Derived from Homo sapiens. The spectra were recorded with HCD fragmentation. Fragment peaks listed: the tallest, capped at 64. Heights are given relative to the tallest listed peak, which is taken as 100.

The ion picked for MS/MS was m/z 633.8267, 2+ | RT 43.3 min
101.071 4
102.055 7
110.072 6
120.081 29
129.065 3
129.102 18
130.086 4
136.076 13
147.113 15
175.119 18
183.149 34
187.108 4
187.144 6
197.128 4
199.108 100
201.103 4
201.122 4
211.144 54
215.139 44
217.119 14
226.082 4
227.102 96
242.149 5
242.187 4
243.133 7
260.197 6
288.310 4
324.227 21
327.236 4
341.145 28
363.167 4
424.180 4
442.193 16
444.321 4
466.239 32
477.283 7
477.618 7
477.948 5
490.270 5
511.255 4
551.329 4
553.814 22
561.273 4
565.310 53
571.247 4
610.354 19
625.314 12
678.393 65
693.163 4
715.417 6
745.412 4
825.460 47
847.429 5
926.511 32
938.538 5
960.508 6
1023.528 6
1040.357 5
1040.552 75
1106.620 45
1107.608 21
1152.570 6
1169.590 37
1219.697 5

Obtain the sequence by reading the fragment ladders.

The precursor m/z of 633.8267 at charge 2+ translates to a neutral mass of 1265.639 Da.

For the y series, read from the C-terminus and start from water plus a proton (19.018):
y1 175.119: +156.101 = R
y(n) 466.239: +291.120 = a gap that could be Q + Y
y(n) 565.310: +99.071 = V
y(n) 678.393: +113.083 = L/I
y(n) 825.460: +147.067 = F
y(n) 926.511: +101.051 = T
y(n) 1040.552: +114.041 = N
y(n) 1169.590: +129.038 = E
Step from the last y ion to MH+: 97.06 = P

The b ions, taken from the N-terminus, build up from a proton (1.007):
b2 227.102: +226.095 = a gap that could be E + P
b3 341.145: +114.043 = N
b4 442.193: +101.048 = T

These steps get as far as PENTFLV{291.120}R, leaving the gaps open. Each L may be isoleucine.

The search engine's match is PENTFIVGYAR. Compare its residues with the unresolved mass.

Gap 291.120 -> GYA (291.122)
Its calculated mass is 1265.640 Da, and the precursor gives 1265.639.

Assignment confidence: 99%
Peak assignments:
102.055,imm(E)
120.081,imm(F)
136.076,imm(Y)
175.119,y1
199.108,a2
227.102,b2
341.145,b3
363.167,internal NTF
424.180,b4-H2O
442.193,b4
466.239,y4
565.310,y5
571.247,b5-H2O
625.314,prec-NH3 2+
678.393,y6
825.460,y7
926.511,y8
1023.528,y9-NH3
1040.552,y9
1152.570,y10-NH3
1169.590,y10